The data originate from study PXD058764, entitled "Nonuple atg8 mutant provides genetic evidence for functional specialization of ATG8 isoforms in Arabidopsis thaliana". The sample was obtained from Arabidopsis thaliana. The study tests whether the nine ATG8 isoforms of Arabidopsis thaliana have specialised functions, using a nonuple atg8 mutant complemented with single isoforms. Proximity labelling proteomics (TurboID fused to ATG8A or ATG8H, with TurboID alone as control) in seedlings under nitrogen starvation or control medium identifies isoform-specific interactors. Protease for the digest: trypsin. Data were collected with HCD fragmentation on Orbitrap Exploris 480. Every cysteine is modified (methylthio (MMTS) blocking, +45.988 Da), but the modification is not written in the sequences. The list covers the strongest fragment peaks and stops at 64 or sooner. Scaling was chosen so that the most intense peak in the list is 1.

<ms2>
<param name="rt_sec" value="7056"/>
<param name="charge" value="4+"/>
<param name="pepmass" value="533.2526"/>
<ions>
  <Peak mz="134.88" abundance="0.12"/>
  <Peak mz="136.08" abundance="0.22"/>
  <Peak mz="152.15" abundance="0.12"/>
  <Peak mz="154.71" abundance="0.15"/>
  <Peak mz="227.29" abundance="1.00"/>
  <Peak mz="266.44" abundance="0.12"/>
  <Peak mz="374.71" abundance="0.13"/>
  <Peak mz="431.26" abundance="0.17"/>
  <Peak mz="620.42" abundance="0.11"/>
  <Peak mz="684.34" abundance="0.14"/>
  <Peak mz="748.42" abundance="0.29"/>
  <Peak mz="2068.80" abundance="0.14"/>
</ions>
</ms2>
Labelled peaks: Y immonium = 136.08 | y7++ = 374.71 | y8++ = 431.26 | y12++ = 684.34 | y7+ = 748.42
ID: YNWADLCEDLLGHRPGPK
Estimated confidence: about even
Also possible: none close